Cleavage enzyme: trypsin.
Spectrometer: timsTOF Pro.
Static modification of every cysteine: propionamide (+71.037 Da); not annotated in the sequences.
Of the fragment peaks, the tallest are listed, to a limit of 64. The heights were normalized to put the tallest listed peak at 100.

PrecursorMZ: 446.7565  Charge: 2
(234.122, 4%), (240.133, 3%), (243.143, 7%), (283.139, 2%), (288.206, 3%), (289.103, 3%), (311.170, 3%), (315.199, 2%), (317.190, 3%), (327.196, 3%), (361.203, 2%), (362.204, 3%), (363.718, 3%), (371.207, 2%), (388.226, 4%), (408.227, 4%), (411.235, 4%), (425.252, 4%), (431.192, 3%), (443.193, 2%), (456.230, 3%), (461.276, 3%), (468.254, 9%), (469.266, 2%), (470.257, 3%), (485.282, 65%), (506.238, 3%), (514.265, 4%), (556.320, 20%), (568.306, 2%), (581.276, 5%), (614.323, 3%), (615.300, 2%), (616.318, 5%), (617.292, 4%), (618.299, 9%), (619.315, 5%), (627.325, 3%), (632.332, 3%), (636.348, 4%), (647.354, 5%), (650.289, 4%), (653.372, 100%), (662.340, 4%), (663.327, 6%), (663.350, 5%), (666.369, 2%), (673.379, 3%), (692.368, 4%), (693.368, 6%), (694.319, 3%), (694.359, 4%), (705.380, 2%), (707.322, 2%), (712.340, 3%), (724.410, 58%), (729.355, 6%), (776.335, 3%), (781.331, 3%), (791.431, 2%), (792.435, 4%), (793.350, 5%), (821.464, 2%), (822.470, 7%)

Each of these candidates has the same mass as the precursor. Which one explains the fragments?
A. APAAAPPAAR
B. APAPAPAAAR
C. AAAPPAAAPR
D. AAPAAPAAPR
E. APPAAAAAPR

The answer is APAPAPAAAR, option B.

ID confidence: 0.99
Peak annotations: [(240.133, "b(3)"), (243.143, "y(5)++"), (311.170, "int APAA"), (317.190, "y(3)"), (327.196, "y(7)++"), (371.207, "y(4)-NH3"), (388.226, "y(4)"), (408.227, "b(5)"), (411.235, "y(9)++"), (468.254, "y(5)-NH3"), (485.282, "y(5)"), (556.320, "y(6)"), (636.348, "y(7)-NH3"), (647.354, "b(8)"), (653.372, "y(7)"), (724.410, "y(8)"), (821.464, "y(9)")]